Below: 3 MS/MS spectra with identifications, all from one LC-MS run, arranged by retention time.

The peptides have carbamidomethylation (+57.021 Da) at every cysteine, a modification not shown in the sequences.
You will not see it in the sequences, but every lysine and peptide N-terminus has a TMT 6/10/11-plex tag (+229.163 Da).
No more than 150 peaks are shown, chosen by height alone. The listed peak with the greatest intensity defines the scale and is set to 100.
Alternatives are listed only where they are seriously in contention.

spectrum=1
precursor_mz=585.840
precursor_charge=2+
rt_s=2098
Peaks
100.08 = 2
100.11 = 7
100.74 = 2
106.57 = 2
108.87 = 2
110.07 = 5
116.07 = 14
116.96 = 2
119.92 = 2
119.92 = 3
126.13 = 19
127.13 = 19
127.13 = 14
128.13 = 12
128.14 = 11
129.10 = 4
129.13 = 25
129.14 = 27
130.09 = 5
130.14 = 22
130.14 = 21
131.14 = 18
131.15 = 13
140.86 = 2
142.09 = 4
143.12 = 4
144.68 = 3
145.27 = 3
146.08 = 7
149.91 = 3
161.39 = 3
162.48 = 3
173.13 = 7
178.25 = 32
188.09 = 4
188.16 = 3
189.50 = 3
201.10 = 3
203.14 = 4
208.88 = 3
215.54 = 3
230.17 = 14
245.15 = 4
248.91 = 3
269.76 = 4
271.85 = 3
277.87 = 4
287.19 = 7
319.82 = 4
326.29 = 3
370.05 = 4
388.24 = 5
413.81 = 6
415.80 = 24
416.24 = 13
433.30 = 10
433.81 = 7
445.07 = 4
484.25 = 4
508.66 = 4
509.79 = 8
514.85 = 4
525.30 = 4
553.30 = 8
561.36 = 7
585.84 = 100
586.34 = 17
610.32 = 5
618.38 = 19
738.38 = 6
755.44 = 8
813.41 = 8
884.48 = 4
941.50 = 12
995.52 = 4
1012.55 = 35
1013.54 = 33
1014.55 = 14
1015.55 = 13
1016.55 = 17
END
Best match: GEHGQGK
P(correct): 98%
Organism: Desulfitobacterium hafniense
Fragment annotation:
precursor 2+	585.84
tag reporter	129.14
tag reporter	129.13
tag reporter	130.14
tag reporter	130.14
tag reporter	127.13
tag reporter	126.13
y4	618.38
tag reporter	131.14
precursor 2+ 13C	586.34
tag reporter	127.13
whole tag	230.17
tag reporter	131.15
b2	416.24
tag reporter	128.13
tag reporter	128.14
y2	433.30
y5	755.44
b3	553.30
y3	561.36
b1	287.19
b5	738.38
a2	388.24
b4	610.32
imm. H	110.07
y6	884.48
a3	525.30

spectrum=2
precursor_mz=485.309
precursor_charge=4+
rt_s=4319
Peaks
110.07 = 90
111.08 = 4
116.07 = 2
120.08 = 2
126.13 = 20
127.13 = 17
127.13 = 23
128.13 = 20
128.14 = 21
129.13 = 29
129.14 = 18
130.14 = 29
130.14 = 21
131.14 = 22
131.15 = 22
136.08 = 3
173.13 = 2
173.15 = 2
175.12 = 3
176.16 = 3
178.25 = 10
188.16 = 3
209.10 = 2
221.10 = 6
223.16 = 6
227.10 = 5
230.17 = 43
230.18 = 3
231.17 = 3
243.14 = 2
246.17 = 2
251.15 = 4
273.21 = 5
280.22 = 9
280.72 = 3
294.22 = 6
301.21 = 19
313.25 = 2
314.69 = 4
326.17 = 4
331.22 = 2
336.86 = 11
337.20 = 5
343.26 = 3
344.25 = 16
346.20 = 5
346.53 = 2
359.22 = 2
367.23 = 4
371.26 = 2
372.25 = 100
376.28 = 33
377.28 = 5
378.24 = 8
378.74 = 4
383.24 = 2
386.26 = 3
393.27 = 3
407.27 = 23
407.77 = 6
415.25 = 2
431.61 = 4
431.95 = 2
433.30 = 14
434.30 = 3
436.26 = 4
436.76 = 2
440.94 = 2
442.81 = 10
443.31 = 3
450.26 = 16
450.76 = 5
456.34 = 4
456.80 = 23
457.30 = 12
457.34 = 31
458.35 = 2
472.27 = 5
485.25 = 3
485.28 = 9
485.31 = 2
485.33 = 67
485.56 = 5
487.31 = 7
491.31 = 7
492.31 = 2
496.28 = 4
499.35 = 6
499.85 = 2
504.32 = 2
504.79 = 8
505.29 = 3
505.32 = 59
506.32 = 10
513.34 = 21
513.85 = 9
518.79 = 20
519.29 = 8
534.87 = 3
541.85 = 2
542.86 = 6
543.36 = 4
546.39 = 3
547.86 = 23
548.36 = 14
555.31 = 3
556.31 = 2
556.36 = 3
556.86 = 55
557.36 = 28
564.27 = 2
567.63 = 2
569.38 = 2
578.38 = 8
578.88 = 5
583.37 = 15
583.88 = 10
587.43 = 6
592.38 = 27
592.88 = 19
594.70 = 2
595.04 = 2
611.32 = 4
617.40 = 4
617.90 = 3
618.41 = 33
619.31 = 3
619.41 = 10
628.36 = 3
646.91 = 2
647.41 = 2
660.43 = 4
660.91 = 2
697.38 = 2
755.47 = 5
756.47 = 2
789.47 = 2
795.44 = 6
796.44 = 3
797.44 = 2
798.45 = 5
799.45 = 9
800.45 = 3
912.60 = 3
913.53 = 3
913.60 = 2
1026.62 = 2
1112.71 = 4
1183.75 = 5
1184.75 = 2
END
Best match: KPEVISAHIEK
P(correct): 99%
Organism: Desulfitobacterium hafniense
Fragment annotation:
imm. H	110.07
y2	505.32
b6 2+	556.86
whole tag	230.17
y1	376.28
y3	618.41
tag reporter	130.14
tag reporter	129.13
b6 2+ 13C	557.36
b7 2+	592.38
b6-H2O 2+	547.86
tag reporter	127.13
b3 2+	407.27
b4 2+	456.80
tag reporter	131.15
tag reporter	131.14
tag reporter	128.14
tag reporter	130.14
b5 2+	513.34
tag reporter	126.13
tag reporter	128.13
b7 2+ 13C	592.88
tag reporter	129.14
tag reporter	127.13
b7-H2O 2+	583.37
b6-H2O 2+ 13C	548.36
b4 2+ 13C	457.30
y3 13C	619.41
y2 13C	506.32
b7-H2O 2+ 13C	583.88
b5 2+ 13C	513.85
y4 2+	378.24
y2-H2O	487.31
HI-CO internal	223.16
b1	587.43
b1 2+	294.22
b3 2+ 13C	407.77
b7	1183.75
PE internal	227.10
y4	755.47
y1 13C	377.28
imm. H 13C	111.08
PEV internal	326.17
y4 2+ 13C	378.74
HI internal	251.15
b6	1112.71
y6	913.53
b4	912.60
whole tag 13C	231.17
b8 2+	660.91
precursor 4+	485.31
b8 3+	440.94
b7 13C	1184.75
y4 13C	756.47
y7	1026.62
b4 13C	913.60
AH internal	209.10
IE internal	243.14

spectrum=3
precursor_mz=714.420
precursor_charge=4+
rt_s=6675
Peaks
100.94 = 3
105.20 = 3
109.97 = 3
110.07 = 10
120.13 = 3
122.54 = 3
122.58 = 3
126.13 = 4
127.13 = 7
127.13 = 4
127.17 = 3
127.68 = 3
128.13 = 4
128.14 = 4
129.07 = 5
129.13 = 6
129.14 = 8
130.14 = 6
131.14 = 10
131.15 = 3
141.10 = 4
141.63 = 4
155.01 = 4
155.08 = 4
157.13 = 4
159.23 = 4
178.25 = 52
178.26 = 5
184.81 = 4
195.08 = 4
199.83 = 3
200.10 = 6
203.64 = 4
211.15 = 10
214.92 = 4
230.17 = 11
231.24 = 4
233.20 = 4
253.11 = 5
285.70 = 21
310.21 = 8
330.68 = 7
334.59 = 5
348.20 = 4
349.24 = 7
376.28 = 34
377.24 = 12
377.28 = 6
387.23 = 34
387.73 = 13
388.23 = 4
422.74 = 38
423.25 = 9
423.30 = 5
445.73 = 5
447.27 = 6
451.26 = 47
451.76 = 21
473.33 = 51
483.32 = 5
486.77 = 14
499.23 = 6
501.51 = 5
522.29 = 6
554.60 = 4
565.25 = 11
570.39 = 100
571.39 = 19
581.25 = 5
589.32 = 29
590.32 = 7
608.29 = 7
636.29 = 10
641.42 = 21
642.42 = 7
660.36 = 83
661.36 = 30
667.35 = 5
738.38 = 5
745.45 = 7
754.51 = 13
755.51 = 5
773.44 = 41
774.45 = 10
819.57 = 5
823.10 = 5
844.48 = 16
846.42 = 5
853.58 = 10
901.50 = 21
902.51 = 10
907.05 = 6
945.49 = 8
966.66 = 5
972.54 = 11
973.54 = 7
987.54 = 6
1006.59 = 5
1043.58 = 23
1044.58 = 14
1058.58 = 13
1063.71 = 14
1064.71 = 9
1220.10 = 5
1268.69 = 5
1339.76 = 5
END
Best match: FPDALAGAALAAQNNHPIVLAPPK
P(correct): 99%
Organism: Desulfitobacterium hafniense
Fragment annotation:
y3	570.39
b4	660.36
y2	473.33
b5	773.44
y1	376.28
b4 13C	661.36
b3	589.32
b9	1043.58
y3 2+	285.70
y4	641.42
b7	901.50
y3 13C	571.39
b6	844.48
y8	1063.71
b9 13C	1044.58
y5	754.51
b1	377.24
b8	972.54
whole tag	230.17
imm. H	110.07
b7 13C	902.51
tag reporter	131.14
b5 13C	774.45
y6	853.58
PI internal	211.15
y8 13C	1064.71
PIV internal	310.21
tag reporter	129.14
a1	349.24
tag reporter	127.13
b3 13C	590.32
a5	745.45
b8 13C	973.54
y4 13C	642.42
tag reporter	130.14
tag reporter	129.13
HPIV internal	447.27
AQ internal	200.10
y1 13C	377.28
AG internal	129.07
y7	966.66
y5 13C	755.51
PIVL internal	423.30
HPI internal	348.20
tag reporter	128.13
tag reporter	128.14
tag reporter	126.13
tag reporter	127.13
tag reporter	131.15

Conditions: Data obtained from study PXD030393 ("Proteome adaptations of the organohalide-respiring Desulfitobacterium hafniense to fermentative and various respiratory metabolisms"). Sample organism: Desulfitobacterium hafniense DCB-2. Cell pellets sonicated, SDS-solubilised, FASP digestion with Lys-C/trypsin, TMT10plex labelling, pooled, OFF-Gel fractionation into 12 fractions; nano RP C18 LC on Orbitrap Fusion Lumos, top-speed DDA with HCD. Experimental condition: strain: DCB-2; material: cells; extract: OFF-Gel peptide fraction; fraction: 09. The protease here was trypsin. Tandem mass spectra were obtained on Orbitrap Fusion Lumos by means of HCD fragmentation.